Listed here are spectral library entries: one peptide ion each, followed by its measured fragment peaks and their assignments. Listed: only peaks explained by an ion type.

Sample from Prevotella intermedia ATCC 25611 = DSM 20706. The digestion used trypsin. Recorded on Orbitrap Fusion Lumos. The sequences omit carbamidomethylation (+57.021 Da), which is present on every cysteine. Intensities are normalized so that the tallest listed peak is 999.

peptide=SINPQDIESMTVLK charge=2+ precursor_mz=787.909
(129.102 164) y1-H2O | (130.086 90) y1-NH3 | (147.113 215) y1 | (173.128 999) a2 |
(198.124 66) int PQ-CO | (201.123 498) b2 | (212.103 61) int NP | (226.119 254) int PQ |
(228.134 62) int IN | (229.118 79) int DI | (260.197 232) y2 | (298.139 56) b3-NH3 |
(315.167 146) b3 | (341.146 334) int PQD | (359.266 82) y3 | (454.230 107) int PQDI |
(455.190 98) int NPQD | (460.314 135) y4 | (573.300 91) y10-H2O(2+) | (583.273 101) int PQDIE |
(591.356 77) y5 | (622.319 173) y11-NH3(2+) | (630.831 576) y11(2+) | (670.310 85) int PQDIES |
(678.387 279) y6 | (807.430 375) y7 | (920.514 240) y8 | (1035.542 473) y9 |
(1146.577 115) y10-NH3 | (1163.601 154) y10 | (1260.655 688) y11 | (1374.702 94) y12
ID confidence: 0.99

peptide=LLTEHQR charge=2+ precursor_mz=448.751
(86.096 999) imm(L/I) | (110.071 505) imm(H) | (175.118 352) y1 | (199.180 503) a2 |
(227.175 168) b2 | (286.151 113) y2-NH3 | (335.667 186) y5(2+) | (440.238 283) y3 |
(569.278 149) y4 | (670.327 906) y5 | (783.416 148) y6
ID confidence: 0.99

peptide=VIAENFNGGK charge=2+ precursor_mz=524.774
(84.080 66) imm(K-NH3) | (86.096 552) imm(L/I) | (102.054 51) imm(E) | (120.080 76) imm(F) |
(129.102 411) y1-H2O | (130.086 34) y1-NH3 | (147.112 122) y1 | (157.133 30) int IA-CO |
(173.092 54) int AE-CO | (185.128 29) int IA | (185.164 999) a2 | (187.107 39) y2-NH3 |
(201.087 53) int AE | (204.134 38) y2 | (213.159 308) b2 | (261.156 106) y3 |
(284.198 47) b3 | (315.129 79) int AEN | (358.171 47) y4-NH3 | (375.199 156) y4 |
(376.162 33) int NFN | (505.240 42) y5-NH3 | (516.265 33) precursor-NH3(2+) | (522.266 77) y5 |
(636.312 134) y6 | (748.330 35) y7-NH3 | (765.353 131) y7 | (818.386 31) y8-H2O |
(819.364 88) y8-NH3 | (836.389 617) y8 | (949.472 62) y9 | (950.476 67) y9+i
ID confidence: 0.99

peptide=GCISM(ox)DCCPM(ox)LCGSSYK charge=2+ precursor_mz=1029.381
(129.102 128) y1-H2O | (130.086 104) y1-NH3 | (136.075 159) imm(Y) | (147.112 164) y1 |
(190.064 123) a2 | (218.059 999) b2 | (235.074 116) int SM(ox) | (310.176 199) y2 |
(350.102 135) int SM(ox)D | (358.180 110) int PM(ox)L | (397.209 173) y3 | (541.263 434) y5 |
(701.294 569) y6 | (814.377 441) y7 | (994.466 921) y9-CH4SO | (1058.465 636) y9 |
(1314.535 213) y11-CH4SO | (1378.525 165) y11 | (1429.550 285) y12-CH4SO | (1493.553 218) y12
ID confidence: 0.99